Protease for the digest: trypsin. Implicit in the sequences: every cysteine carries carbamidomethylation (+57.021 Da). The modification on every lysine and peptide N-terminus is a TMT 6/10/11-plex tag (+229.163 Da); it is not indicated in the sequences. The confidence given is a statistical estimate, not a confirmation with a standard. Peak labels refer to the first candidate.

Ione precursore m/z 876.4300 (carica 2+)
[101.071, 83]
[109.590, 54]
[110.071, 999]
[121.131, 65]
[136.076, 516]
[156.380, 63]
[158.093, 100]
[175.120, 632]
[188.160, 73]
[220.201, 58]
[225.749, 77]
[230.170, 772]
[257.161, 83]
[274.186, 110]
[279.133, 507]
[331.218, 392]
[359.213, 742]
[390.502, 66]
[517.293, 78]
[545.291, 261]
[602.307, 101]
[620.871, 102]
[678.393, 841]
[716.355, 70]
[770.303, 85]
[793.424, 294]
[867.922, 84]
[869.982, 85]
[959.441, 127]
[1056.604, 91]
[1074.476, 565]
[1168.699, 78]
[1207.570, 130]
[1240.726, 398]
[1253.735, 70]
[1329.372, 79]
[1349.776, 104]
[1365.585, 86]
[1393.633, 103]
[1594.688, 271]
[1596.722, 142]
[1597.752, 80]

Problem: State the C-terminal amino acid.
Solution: The residue is arginine (R).

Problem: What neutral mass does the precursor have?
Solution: Using (m/z − 1.00728) × 2, the mass is 1750.845 Da.

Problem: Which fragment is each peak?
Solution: Imm-Q = 101.071, Imm-Y = 136.076, y1-NH3 = 158.093, y1 = 175.120, tag ion = 230.170, y2-NH3 = 257.161, y2 = 274.186, a1 = 331.218, b1 = 359.213, a2 = 517.293, b2 = 545.291, b3 = 602.307, y5 = 678.393, b4 = 716.355, y6 = 793.424, prec-NH3 2+ = 867.922, b6 = 959.441, b7 = 1074.476, y10 = 1207.570, b9 = 1365.585, y11 = 1393.633

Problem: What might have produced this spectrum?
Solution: EWGNQDDYQLVR
Confidence: 99%